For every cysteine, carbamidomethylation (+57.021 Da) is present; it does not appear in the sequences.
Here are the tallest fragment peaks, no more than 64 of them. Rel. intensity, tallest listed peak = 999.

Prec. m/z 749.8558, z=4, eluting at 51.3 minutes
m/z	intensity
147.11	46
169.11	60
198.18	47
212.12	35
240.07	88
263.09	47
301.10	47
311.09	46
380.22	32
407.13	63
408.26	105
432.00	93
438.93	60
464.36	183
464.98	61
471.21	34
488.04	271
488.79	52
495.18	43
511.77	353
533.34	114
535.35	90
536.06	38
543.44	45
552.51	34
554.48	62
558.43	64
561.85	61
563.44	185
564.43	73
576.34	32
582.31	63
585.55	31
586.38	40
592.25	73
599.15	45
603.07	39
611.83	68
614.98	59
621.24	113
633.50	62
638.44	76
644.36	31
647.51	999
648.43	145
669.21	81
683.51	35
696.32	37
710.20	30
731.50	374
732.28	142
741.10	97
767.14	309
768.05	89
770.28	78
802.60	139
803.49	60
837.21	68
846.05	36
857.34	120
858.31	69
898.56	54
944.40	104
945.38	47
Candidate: HYGIKPETGAAPAPAAASTSSSSSTSSSSSSK
Estimated confidence: 99%
Mods: none; Protein match: Homeobox protein Hox-D9 (Hoxd9, P28357); Organism: Mus musculus; Order not fixed by the main ion series: H1-Y2, G3-I4, K5-P6, E7-A11, P14-A15, T19-S22
Fragment assignments:
147.11 y1
301.10 b2
408.26 y4
471.21 b4
495.18 y5
511.77 b16+++
535.35 b17+++
563.44 b11++
611.83 b12++
647.51 b13++
669.21 y7
696.32 b6
731.50 b15++
767.14 b16++
770.28 y8
802.60 b17++
846.05 b18++
857.34 y9
858.31 y9 isotope
944.40 y10
945.38 y10 isotope

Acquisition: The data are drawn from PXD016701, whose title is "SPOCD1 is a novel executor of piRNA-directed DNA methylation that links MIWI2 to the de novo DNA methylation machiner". Species of origin: Mus musculus. Sample conditions: material: foetal testis; time: embryonic day 16.5; genotype: Spocd1 HA-tagged (Spocd1HA/+); treatment: benzonase; extract: anti-HA immunoprecipitation. Enzyme used for proteolysis: trypsin. Which instrument and fragmentation? Orbitrap Fusion Lumos and HCD. Expect fragment mass errors of up to 0.5 m/z.